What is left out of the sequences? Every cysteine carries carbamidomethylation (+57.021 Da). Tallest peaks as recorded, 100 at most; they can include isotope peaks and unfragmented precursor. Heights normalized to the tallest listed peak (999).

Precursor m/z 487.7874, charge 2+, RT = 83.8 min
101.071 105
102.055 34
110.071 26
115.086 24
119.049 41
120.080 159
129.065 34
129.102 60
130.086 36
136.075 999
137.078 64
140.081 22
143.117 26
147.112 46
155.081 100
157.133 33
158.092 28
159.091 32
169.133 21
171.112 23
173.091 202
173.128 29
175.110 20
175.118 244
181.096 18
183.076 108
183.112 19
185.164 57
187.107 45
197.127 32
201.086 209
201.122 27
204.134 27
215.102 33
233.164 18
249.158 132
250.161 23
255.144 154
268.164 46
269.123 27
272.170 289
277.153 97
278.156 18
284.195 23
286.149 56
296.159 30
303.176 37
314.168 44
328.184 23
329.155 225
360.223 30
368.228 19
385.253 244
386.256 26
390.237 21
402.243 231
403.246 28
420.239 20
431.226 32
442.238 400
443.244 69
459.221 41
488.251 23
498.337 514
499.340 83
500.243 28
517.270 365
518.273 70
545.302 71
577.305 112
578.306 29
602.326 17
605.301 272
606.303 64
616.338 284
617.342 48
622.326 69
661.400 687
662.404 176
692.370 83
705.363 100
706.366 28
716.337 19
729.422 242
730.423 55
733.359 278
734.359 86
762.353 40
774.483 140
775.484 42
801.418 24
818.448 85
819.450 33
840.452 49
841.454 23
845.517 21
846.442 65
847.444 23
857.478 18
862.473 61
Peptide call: EAIYLIPR (confidence 0.99)
Calculated monoisotopic mass: 973.5597 Da | Explained intensity: 48% | Bonds covered: 7 of 7 | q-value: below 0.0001 | Order not shown by the fragments: none
Fragment matches: 102.055 = a1; 136.075 = Y immonium; 137.078 = Y immonium+i; 158.092 = y1-17; 173.091 = a2; 175.118 = y1; 183.076 = b2-18; 201.086 = b2; 249.158 = int(IY-28); 250.161 = int(IY-28)+i; 255.144 = y2-17; 272.170 = y2; 277.153 = int(IY); 278.156 = int(IY)+i; 296.159 = b3-18; 314.168 = b3; 368.228 = y3-17; 385.253 = y3; 386.256 = y3+i; 390.237 = int(IYL); 459.221 = b4-18; 498.337 = y4; 499.340 = y4+i; 661.400 = y5; 662.404 = y5+i; 774.483 = y6; 775.484 = y6+i; 845.517 = y7
Another precursor seems to contribute: RGDLYQLVDVQR, 3+, precursor 487.93. Ions: 303.176 = y2; 329.155 = b3; 402.243 = y3; 442.238 = b4; 517.270 = y4; 605.301 = b5; 616.338 = y5; 729.422 = y6; 733.359 = b6; 846.442 = b7; 857.478 = y7

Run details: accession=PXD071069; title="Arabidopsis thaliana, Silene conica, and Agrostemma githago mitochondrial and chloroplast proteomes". Sample details: organism: Arabidopsis thaliana; strain: Col-0; material: purified chloroplasts from rosette leaves; time: about 9 weeks after sowing; medium: potting mix, short day (10 h light); extract: PreOmics iST lysis, S-trap tryptic digest. Digestion of the proteins employed trypsin. Acquired on Q Exactive HF with HCD.